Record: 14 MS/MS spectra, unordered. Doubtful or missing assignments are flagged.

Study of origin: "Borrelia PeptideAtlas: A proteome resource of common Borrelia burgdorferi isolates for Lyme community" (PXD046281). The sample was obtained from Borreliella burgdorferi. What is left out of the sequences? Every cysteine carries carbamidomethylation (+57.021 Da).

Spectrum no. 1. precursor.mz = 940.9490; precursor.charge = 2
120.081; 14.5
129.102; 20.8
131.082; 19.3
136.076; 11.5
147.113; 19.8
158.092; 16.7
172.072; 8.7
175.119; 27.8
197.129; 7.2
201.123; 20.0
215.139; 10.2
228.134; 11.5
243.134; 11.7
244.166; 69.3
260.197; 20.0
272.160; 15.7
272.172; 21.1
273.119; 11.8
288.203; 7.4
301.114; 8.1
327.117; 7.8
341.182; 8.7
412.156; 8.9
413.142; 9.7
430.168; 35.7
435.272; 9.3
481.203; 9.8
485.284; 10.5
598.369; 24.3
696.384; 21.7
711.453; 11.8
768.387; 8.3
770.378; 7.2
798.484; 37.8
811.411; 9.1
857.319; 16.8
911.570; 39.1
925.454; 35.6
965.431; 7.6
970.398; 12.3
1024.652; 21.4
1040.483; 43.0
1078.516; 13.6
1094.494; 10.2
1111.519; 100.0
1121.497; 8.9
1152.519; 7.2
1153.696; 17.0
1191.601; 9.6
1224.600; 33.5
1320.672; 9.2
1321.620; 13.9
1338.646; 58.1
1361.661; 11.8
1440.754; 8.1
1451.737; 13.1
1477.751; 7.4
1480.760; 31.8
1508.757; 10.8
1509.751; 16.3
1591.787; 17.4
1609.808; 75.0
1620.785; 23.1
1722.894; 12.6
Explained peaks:
175.119  y(1)+
288.203  y(2)+
435.272  y(3)+
696.384  y(5)+
811.411  y(6)+
925.454  y(7)+
1040.483  y(8)+
1111.519  y(9)+
1224.600  y(10)+
1338.646  y(11)+
1451.737  y(12)+
1508.757  y(13)+
158.092  y(1)-NH3+
1094.494  y(9)-NH3+
1321.620  y(11)-NH3+
301.114  internal ADN
120.081  imm F
1509.751  y(13)+ iso1
Call: [Acetyl]-NTN[Deamidated]GLNIADNDFNFLR (fair); [Acetyl]-N[Deamidated]TNGLNIADNDFNFLR (speculative)
These differ only in where the modification sits.

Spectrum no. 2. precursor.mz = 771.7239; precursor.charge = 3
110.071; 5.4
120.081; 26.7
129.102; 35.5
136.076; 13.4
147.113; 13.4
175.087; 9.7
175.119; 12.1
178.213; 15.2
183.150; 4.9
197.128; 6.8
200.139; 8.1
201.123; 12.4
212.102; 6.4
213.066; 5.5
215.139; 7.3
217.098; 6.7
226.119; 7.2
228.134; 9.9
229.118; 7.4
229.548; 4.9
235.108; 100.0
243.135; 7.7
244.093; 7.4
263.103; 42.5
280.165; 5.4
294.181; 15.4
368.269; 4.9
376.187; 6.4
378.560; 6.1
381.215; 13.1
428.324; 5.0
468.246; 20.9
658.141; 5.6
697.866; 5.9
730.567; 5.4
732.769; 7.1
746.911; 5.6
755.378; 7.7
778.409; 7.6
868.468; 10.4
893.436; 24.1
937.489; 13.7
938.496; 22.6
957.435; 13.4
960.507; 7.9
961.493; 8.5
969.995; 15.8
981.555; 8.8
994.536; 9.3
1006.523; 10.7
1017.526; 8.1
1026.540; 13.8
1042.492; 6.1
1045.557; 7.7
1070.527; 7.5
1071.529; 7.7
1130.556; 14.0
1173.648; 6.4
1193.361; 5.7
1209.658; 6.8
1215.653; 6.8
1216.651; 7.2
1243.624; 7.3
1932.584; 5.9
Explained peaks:
147.113  y(1)+
294.181  y(2)+
381.215  y(3)+
468.246  y(4)+
957.435  y(8)+
1070.527  y(9)+
263.103  b(2)+
376.187  b(3)+
1130.556  b(9)+
129.102  y(1)-H2O+
778.409  y(7)-CH4SO+
893.436  y(8)-CH4SO+
1006.523  y(9)-CH4SO+
1017.526  y(17)-NH3++
235.108  a(2)+
200.139  internal IN-CO
201.123  internal LS
215.139  internal EL-CO
228.134  internal IN
229.118  internal LD
243.135  internal EL
244.093  internal NE
120.081  imm F
1071.529  y(9)+ iso1
Call: DFINELRQNLLDM[Oxidation]NLSSFK (firm)
Chemical formula: C101H161N27O33S

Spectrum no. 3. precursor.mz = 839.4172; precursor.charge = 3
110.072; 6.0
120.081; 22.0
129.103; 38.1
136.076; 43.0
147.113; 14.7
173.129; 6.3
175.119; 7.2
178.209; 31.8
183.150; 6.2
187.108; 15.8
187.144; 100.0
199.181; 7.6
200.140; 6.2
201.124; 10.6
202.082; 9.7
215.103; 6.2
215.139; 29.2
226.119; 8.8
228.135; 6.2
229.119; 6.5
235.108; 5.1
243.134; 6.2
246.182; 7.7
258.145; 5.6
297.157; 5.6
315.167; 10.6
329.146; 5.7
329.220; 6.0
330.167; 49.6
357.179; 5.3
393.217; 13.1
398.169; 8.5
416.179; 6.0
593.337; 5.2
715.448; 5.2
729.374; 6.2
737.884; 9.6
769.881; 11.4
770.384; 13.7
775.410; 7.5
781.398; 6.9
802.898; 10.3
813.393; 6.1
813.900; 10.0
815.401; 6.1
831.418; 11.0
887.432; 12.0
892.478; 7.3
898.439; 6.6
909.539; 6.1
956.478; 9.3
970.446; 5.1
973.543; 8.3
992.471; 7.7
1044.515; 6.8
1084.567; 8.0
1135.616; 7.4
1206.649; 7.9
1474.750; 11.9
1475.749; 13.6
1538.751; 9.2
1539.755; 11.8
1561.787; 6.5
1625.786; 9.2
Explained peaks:
147.113  y(1)+
246.182  y(2)+
393.217  y(3)+
593.337  y(5)+
956.478  y(8)+
1084.567  y(9)+
1538.751  y(13)+
769.881  y(13)++
1625.786  y(14)+
813.393  y(14)++
729.374  y(19)+++
215.139  b(2)+
330.167  b(3)+
129.103  y(1)-H2O+
329.220  y(3)-CH4SO+
892.478  y(8)-CH4SO+
1474.750  y(13)-CH4SO+
737.884  y(13)-CH4SO++
1561.787  y(14)-CH4SO+
781.398  y(14)-CH4SO++
815.401  b(15)-NH3++
187.144  a(2)+
297.157  internal NSI-H2O
315.167  internal NSI
329.146  internal DVN
416.179  internal DVNS
120.081  imm F
770.384  y(13)++ iso1
813.900  y(14)++ iso1
1475.749  y(13)-CH4SO+ iso1
1539.755  y(13)+ iso1
Call: TLDVNSIFSPDQNKSEFSIM[Oxidation]VK selected as M+1 (speculative); TLDVNSIFSPDQN[Deamidated]KSEFSIM[Oxidation]VK (speculative); TLDVN[Deamidated]SIFSPDQNKSEFSIM[Oxidation]VK (speculative)

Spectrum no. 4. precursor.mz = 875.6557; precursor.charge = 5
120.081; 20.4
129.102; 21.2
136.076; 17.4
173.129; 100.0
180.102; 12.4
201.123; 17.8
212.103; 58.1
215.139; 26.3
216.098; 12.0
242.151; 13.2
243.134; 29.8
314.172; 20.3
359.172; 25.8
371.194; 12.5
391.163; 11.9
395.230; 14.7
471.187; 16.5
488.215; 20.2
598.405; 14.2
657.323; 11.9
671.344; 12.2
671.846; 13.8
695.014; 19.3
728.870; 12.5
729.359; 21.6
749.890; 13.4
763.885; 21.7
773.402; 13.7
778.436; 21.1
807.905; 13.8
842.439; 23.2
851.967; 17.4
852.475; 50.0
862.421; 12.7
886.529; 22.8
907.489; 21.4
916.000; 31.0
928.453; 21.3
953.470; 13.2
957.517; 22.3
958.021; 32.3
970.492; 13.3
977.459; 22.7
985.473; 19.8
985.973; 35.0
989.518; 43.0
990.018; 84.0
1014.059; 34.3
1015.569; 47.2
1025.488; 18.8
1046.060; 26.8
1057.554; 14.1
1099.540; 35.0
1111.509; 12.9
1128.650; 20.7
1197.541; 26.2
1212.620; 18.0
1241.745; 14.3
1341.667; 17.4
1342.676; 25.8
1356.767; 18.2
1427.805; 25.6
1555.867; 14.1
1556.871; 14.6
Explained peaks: nothing assigned
Call: none found

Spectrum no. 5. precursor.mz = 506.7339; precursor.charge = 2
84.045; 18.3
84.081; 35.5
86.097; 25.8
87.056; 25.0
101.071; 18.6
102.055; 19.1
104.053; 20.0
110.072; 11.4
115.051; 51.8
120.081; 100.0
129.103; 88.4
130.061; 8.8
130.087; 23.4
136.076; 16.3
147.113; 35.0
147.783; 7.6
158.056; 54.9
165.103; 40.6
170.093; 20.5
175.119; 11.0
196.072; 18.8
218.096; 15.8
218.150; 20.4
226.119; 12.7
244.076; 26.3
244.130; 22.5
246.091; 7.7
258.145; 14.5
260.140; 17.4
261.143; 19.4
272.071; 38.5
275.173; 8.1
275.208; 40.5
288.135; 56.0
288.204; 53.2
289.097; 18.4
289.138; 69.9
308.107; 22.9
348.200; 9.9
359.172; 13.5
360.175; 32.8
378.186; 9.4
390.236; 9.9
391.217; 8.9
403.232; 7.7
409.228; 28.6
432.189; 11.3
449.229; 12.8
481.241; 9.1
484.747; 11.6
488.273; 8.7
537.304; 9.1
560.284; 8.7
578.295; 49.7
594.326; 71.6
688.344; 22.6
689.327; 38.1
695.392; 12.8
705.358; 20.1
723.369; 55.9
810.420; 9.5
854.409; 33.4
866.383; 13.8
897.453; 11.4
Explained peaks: nothing assigned
Call: no peptide assigned

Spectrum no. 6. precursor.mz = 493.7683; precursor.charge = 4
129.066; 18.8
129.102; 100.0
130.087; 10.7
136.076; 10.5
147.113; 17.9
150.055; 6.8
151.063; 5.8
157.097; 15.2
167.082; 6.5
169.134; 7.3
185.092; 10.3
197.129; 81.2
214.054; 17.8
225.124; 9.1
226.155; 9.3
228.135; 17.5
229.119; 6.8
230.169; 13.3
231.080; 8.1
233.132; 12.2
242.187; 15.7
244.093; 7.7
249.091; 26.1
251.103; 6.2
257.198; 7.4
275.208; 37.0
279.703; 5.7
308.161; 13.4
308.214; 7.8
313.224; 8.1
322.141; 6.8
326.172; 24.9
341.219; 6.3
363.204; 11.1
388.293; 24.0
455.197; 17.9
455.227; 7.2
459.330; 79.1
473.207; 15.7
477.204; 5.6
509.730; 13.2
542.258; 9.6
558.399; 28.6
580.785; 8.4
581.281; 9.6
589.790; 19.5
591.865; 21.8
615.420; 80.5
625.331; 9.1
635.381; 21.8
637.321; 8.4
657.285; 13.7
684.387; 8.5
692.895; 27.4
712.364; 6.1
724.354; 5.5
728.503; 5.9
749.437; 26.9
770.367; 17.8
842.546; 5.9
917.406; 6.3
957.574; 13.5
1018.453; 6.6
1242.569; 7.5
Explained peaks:
147.113  y(1)+
275.208  y(2)+
388.293  y(3)+
459.330  y(4)+
230.169  y(4)++
558.399  y(5)+
279.703  y(5)++
615.420  y(6)+
308.214  y(6)++
728.503  y(7)+
842.546  y(8)+
957.574  y(9)+
591.865  y(11)++
635.381  y(12)++
692.895  y(13)++
749.437  y(14)++
225.124  b(2)+
326.172  b(3)+
473.207  b(4)+
1242.569  b(11)+
129.102  y(1)-H2O+
130.087  y(1)-NH3+
257.198  y(2)-H2O+
684.387  y(13)-NH3++
308.161  b(3)-H2O+
455.197  b(4)-H2O+
637.321  b(6)-CH4SO+
724.354  b(7)-CH4SO+
197.129  a(2)+
157.097  internal GV
167.082  internal SP-H2O
185.092  internal SP
226.155  internal PK
228.135  internal NI
229.119  internal LD
231.080  internal TM[Oxidation]-H2O
242.187  internal LK
249.091  internal TM[Oxidation]
313.224  internal ALK
341.219  internal IGVA
455.227  internal PKDN
477.204  internal TM[Oxidation]LD
625.331  internal PKDNIG
Call: [Glu->pyro-Glu]-EITM[Oxidation]LDSPKDNIGVALKK selected as M+2 (good)
Chemical formula: C86H148N22O28S

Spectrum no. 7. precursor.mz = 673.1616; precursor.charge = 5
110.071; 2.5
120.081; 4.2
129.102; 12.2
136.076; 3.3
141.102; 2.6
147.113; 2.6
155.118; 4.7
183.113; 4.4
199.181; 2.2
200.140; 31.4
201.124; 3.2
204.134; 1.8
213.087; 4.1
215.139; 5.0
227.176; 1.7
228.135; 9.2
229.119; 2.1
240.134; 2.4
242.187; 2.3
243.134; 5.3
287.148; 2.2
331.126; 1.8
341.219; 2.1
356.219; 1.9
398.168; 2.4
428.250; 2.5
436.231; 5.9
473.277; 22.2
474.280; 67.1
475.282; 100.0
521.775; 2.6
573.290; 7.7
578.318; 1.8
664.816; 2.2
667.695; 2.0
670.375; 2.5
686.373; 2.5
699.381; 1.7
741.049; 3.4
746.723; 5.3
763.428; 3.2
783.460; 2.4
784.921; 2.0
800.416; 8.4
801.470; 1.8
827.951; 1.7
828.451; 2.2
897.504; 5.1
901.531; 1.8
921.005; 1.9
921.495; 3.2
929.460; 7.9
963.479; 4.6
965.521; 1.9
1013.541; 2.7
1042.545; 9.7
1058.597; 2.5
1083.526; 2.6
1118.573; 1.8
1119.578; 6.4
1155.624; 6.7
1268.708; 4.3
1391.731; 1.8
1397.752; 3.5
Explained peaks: nothing assigned
Call: no peptide assigned

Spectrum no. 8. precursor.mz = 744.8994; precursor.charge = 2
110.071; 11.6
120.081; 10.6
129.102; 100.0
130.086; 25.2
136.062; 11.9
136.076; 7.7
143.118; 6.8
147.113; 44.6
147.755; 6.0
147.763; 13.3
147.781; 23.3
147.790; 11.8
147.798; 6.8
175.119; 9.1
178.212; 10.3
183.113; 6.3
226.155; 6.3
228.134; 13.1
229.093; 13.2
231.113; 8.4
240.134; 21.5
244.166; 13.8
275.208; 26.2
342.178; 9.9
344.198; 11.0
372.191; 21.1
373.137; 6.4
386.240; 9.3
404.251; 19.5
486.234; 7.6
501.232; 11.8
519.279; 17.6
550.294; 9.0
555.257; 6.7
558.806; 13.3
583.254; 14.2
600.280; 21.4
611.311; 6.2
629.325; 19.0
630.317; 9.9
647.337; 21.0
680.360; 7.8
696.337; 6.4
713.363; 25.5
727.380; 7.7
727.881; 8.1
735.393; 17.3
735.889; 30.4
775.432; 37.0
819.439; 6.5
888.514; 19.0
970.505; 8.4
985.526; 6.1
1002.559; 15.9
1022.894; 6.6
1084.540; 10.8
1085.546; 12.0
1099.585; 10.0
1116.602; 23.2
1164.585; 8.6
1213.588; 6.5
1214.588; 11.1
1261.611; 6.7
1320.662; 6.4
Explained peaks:
147.113  y(1)+
275.208  y(2)+
404.251  y(3)+
519.279  y(4)+
647.337  y(5)+
775.432  y(6)+
888.514  y(7)+
1002.559  y(8)+
1116.602  y(9)+
558.806  y(9)++
372.191  b(3)+
486.234  b(4)+
600.280  b(5)+
713.363  b(6)+
1084.540  b(9)+
1213.588  b(10)+
129.102  y(1)-H2O+
130.086  y(1)-NH3+
386.240  y(3)-H2O+
629.325  y(5)-H2O+
630.317  y(5)-NH3+
985.526  y(8)-NH3+
1099.585  y(9)-NH3+
550.294  y(9)-NH3++
583.254  b(5)-NH3+
696.337  b(6)-NH3+
231.113  a(2)+
344.198  a(3)+
735.393  precursor-H2O++
735.889  precursor-NH3++
228.134  internal IN
229.093  internal NN
342.178  internal INN
373.137  internal QDE
501.232  internal KQDE
120.081  imm F
1085.546  b(9)+ iso1
1214.588  b(10)+ iso1
Call: [Glu->pyro-Glu]-EFINNLKQDEKK selected as M+1 (firm)
Chemical formula: C66H106N18O21

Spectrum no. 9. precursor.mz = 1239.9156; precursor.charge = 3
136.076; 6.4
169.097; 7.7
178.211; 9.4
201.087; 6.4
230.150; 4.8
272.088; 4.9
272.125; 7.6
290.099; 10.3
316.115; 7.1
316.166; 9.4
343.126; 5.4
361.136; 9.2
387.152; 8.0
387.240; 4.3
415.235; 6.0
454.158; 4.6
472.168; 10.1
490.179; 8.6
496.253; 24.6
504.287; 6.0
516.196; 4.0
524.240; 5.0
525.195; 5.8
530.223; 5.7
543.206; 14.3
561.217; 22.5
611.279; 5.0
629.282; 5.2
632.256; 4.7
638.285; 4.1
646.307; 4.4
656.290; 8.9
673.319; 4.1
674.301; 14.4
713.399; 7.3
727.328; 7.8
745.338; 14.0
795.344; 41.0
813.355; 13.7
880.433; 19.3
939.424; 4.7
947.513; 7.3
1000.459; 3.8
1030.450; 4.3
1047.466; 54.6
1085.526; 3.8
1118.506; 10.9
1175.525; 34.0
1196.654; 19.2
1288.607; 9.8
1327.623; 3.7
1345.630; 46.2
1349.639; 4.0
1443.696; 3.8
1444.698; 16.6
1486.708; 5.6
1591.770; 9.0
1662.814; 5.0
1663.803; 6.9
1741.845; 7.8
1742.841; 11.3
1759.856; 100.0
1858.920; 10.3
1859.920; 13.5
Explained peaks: nothing assigned
Call: not identified

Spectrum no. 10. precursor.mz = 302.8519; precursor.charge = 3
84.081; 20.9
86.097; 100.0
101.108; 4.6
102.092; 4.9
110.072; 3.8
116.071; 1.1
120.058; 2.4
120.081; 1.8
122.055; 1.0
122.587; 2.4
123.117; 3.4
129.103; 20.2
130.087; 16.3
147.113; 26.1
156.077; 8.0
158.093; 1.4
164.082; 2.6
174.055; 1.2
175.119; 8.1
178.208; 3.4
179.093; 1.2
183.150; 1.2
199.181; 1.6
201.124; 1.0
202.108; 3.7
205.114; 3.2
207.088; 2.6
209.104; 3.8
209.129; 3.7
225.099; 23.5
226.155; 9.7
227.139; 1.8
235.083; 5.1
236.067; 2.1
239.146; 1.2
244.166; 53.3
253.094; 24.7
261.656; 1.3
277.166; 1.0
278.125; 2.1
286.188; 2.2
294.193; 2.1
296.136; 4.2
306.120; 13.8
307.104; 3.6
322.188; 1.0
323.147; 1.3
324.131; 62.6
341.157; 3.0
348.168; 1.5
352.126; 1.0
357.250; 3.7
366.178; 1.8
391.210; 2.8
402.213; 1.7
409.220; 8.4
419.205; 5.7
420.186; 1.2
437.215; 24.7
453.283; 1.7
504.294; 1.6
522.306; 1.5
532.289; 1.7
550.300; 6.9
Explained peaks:
147.113  y(1)+
244.166  y(2)+
122.587  y(2)++
357.250  y(3)+
253.094  b(2)+
324.131  b(3)+
437.215  b(4)+
550.300  b(5)+
129.103  y(1)-H2O+
130.087  y(1)-NH3+
226.155  y(2)-H2O+
227.139  y(2)-NH3+
235.083  b(2)-H2O+
236.067  b(2)-NH3+
306.120  b(3)-H2O+
307.104  b(3)-NH3+
419.205  b(4)-H2O+
420.186  b(4)-NH3+
532.289  b(5)-H2O+
225.099  a(2)+
296.136  a(3)+
409.220  a(4)+
522.306  a(5)+
209.104  internal HA
322.188  internal HAI
84.081  imm K-NH3
86.097  imm L/I
101.108  imm K
110.072  imm H
Call: N[Deamidated]HAILIPK (firm)
Chemical formula: C42H71N11O11

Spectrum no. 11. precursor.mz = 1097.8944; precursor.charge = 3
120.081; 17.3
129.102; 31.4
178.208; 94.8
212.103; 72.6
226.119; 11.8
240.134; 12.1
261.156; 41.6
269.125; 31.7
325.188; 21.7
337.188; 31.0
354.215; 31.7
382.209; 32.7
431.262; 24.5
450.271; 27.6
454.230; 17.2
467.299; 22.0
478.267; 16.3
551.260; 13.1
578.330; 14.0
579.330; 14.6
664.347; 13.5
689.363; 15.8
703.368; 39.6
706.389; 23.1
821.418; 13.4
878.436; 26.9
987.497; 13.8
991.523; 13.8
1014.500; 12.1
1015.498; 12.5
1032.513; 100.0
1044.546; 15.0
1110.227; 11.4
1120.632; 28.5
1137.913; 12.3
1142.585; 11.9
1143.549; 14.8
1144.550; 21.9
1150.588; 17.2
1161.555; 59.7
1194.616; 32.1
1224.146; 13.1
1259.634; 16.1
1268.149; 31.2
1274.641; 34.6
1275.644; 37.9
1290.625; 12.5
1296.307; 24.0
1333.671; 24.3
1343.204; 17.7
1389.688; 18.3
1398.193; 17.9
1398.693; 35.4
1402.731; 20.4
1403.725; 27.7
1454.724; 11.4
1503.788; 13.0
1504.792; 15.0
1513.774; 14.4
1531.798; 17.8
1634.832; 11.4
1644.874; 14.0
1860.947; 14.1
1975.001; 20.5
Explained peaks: nothing assigned
Call: not identified

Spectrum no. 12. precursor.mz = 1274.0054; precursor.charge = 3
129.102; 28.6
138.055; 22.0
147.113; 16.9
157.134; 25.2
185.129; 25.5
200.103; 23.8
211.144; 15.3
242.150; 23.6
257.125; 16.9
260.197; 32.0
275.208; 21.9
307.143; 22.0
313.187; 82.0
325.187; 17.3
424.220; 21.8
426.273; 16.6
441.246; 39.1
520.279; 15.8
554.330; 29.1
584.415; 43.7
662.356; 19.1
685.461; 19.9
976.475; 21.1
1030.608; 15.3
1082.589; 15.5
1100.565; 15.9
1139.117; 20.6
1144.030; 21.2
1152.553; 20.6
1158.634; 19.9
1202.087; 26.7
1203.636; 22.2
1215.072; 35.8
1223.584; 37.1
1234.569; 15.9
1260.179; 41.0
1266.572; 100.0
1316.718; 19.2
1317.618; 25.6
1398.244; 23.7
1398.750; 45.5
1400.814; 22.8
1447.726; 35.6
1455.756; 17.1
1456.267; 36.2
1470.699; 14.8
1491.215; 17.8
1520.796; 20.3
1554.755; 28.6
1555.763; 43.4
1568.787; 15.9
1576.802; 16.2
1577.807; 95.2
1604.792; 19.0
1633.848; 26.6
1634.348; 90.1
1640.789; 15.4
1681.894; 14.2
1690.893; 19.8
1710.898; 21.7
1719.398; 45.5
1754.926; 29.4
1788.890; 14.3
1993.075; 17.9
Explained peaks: nothing assigned
Call: not identified

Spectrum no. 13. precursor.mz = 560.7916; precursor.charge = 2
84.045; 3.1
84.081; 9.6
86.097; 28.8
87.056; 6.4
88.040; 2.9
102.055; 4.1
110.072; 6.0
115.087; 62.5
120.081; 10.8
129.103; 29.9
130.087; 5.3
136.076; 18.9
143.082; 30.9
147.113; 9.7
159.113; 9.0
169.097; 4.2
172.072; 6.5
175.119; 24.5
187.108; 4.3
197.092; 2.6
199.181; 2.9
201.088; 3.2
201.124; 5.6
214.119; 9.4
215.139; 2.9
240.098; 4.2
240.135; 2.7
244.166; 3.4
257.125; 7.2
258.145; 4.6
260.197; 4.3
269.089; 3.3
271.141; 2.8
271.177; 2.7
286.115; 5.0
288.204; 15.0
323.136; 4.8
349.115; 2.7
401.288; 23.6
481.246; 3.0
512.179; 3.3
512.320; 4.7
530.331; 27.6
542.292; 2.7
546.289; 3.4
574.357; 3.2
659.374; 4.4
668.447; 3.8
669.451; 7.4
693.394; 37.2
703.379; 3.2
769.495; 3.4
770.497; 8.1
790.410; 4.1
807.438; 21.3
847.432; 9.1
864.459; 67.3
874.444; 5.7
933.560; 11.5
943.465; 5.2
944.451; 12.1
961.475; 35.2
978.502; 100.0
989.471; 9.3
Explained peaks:
175.119  y(1)+
288.204  y(2)+
401.288  y(3)+
530.331  y(4)+
693.394  y(5)+
807.438  y(6)+
864.459  y(7)+
978.502  y(8)+
271.177  y(2)-NH3+
512.320  y(4)-H2O+
790.410  y(6)-NH3+
847.432  y(7)-NH3+
961.475  y(8)-NH3+
481.246  y(8)-NH3++
172.072  internal NG
286.115  internal NGN
84.045  imm E-H2O
86.097  imm L/I
87.056  imm N
102.055  imm E
136.076  imm Y
Call: [Acetyl]-VNGNYEIIR selected as M+1 (good); [Acetyl]-VN[Deamidated]GNYEIIR (speculative)
The 1 Da shift has two readings: isotope or deamidation.
Chemical formula: C49H78N14O16

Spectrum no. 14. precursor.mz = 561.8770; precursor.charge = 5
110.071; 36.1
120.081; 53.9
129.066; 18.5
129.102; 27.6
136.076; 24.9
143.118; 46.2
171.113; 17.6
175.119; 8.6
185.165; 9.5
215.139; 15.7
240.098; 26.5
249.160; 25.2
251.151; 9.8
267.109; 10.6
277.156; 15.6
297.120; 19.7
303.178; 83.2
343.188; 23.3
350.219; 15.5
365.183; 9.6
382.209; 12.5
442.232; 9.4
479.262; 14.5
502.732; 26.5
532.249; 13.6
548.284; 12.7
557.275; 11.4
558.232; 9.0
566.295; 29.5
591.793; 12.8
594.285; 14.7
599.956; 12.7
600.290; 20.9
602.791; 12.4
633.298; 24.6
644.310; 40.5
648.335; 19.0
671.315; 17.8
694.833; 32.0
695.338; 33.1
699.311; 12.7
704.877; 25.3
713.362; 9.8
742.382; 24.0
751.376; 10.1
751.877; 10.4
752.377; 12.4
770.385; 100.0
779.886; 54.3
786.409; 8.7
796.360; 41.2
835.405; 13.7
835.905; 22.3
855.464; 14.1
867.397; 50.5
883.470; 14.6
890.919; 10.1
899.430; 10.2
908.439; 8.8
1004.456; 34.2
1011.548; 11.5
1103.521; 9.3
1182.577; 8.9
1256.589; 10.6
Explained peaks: nothing assigned
Call: no reliable match